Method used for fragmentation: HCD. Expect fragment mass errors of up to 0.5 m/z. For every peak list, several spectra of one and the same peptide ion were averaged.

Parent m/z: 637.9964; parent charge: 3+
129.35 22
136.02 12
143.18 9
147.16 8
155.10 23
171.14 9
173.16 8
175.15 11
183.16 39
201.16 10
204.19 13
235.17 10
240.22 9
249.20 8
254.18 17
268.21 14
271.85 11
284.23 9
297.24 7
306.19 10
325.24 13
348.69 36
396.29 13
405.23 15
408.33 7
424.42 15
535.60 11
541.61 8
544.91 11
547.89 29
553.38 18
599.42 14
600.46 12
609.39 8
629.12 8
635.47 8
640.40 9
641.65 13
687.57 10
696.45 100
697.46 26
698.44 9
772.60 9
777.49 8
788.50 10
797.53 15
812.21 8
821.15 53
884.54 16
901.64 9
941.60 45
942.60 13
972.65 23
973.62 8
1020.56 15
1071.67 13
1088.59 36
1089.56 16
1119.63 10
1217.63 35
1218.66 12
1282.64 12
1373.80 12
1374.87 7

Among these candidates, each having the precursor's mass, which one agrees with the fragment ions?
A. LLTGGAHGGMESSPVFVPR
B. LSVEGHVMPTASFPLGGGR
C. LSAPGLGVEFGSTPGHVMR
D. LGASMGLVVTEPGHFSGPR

Candidate C: LSAPGLGVEFGSTPGHVMR. b and y ions matched in the spectrum: 6 for A, 4 for B, 19 for C and 7 for D.

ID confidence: secure, 99%
Identified fragments:
175.15  y1
306.19  y2
405.23  y3
271.85  y4^2
599.42  y5
696.45  y6
797.53  y7
884.54  y8
941.60  y9
1088.59  y10
544.91  y10^2
1217.63  y11
1373.80  y13
687.57  y13^2
772.60  y15^2
821.15  y16^2
547.89  y16^3
201.16  b2
812.21  y16-H2O^2
183.16  b2-H2O
254.18  b3-H2O
408.33  b5-H2O
173.16  a2
348.69  y6^2 or b8^2
697.46  y6 isotope
942.60  y9 isotope
1089.56  y10 isotope
1218.66  y11 isotope
1374.87  y13 isotope